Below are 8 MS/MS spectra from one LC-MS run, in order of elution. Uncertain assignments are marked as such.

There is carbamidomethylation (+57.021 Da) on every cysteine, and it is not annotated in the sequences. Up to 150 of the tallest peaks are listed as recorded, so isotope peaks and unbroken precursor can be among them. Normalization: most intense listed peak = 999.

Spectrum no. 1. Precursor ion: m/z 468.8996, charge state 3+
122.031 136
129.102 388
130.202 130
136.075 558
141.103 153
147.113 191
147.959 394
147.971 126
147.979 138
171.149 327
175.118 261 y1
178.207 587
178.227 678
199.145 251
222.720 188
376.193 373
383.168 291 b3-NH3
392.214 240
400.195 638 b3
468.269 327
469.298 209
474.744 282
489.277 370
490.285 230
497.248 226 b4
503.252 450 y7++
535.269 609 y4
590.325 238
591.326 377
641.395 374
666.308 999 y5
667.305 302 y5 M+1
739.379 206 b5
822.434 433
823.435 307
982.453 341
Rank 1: QRDPK(gg)MSCIR [98%]
Chemical formula: C55H97N21O18S2 | Calculated mass: 1403.6762 Da | Observed mass: 1403.677 Da

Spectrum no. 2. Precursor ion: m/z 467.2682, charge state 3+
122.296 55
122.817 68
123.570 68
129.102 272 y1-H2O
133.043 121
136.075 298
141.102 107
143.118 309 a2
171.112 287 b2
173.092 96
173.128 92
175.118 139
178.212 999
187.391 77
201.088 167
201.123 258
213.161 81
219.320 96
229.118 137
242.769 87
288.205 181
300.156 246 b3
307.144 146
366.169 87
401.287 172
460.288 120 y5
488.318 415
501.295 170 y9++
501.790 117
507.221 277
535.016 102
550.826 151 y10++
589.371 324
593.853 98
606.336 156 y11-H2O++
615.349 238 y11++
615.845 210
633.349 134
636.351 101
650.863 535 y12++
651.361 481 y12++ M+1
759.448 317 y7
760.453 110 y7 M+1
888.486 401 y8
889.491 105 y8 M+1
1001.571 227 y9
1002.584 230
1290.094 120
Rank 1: VAEVLEGK(gg)GAGKK [90%]; alternatively VAEVLEGKGAGK(gg)K [5%]
The fragments leave the site open.
Chemical formula: C60H106N18O20 | Calculated mass: 1398.7831 Da | Observed mass: 1398.783 Da

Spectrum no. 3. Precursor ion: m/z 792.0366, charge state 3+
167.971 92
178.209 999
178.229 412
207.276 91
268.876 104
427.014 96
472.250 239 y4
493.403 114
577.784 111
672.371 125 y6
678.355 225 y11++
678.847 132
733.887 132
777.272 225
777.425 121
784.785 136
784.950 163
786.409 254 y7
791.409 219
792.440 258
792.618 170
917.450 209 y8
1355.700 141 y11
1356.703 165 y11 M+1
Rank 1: GSETDSAQDQPVK(gg)MNSLPAER [90%]
Chemical formula: C95H156N30O39S | Calculated mass: 2373.0867 Da | Observed mass: 2373.088 Da

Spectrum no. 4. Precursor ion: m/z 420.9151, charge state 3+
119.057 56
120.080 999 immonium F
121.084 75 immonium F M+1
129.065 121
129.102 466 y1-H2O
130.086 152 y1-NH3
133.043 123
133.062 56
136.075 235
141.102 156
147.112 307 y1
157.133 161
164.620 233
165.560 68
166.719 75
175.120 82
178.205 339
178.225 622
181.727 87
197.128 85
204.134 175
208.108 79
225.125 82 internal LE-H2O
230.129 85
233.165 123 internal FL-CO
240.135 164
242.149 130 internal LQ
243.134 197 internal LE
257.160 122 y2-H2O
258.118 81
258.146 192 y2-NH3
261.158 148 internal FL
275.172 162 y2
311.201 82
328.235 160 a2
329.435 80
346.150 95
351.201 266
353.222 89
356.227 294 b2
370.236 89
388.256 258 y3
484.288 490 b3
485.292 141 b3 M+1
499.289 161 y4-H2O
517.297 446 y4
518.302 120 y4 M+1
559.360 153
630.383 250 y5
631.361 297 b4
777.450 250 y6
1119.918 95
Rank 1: K(gg)LQFLELQK [99%]
Chemical formula: C58H97N15O16 | Calculated mass: 1259.7238 Da | Observed mass: 1259.723 Da

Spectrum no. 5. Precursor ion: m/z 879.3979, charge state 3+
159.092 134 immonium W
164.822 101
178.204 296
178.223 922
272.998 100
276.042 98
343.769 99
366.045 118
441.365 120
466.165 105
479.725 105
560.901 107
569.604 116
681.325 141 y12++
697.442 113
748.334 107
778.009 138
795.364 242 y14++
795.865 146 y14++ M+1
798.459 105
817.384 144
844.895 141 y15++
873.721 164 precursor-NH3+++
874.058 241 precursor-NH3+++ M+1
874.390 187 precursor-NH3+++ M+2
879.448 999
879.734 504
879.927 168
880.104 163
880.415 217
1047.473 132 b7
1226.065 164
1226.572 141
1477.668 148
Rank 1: WTEECK(gg)VLDAESMHDCVSVVK [60%]; alternatively anything else [40%]
Observed mass: 2635.172 Da

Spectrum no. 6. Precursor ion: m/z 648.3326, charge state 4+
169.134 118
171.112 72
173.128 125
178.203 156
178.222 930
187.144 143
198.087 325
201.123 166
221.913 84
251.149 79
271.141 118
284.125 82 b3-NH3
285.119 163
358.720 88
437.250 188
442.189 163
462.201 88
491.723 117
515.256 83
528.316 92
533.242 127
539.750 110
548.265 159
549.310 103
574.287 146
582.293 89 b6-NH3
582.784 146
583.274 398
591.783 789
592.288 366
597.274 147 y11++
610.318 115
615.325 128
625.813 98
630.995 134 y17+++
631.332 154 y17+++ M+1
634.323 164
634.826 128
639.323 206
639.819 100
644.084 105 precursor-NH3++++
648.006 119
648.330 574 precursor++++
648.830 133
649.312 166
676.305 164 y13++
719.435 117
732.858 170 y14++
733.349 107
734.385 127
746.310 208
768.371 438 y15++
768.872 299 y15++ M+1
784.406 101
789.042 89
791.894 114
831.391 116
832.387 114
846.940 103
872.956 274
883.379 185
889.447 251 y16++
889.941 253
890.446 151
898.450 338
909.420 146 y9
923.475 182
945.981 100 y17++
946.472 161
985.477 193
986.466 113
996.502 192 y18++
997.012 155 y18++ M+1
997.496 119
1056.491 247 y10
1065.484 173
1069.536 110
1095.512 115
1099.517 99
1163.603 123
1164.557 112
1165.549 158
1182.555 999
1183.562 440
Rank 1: QTAAQVTLK(gg)AISAHFDDSSASSLK [90%]
Chemical formula: C110H180N32O40 | Calculated mass: 2589.3035 Da | Observed mass: 2589.301 Da

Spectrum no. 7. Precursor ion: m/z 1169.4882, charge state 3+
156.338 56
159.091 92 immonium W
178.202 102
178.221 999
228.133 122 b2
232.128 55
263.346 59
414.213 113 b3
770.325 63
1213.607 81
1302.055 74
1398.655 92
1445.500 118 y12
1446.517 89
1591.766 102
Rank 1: LNWLSVDFNNWK(gg)DWEDDSDEDMSNFDR [60%]; alternatively anything else [40%]
Observed mass: 3505.443 Da

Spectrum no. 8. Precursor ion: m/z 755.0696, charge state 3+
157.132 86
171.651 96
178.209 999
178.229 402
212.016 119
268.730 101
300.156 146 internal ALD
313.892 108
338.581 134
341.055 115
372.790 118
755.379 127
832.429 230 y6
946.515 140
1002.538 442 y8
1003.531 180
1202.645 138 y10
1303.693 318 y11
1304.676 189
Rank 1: (ac)-AALDSLSLFTSLGLSEQK(gg)AR [60%]; alternatively anything else [40%]
Observed mass: 2262.187 Da

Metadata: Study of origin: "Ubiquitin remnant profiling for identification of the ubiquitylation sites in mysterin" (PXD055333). The sample derives from Homo sapiens. Sample details: strain: HEK293T; material: cells; genotype: mysterin RING finger mutant (H4014N) overexpression; extract: K-ε-GG ubiquitin remnant peptide enrichment. The proteins were cleaved with trypsin. Mass spectrometer Orbitrap Fusion Lumos, fragmentation HCD.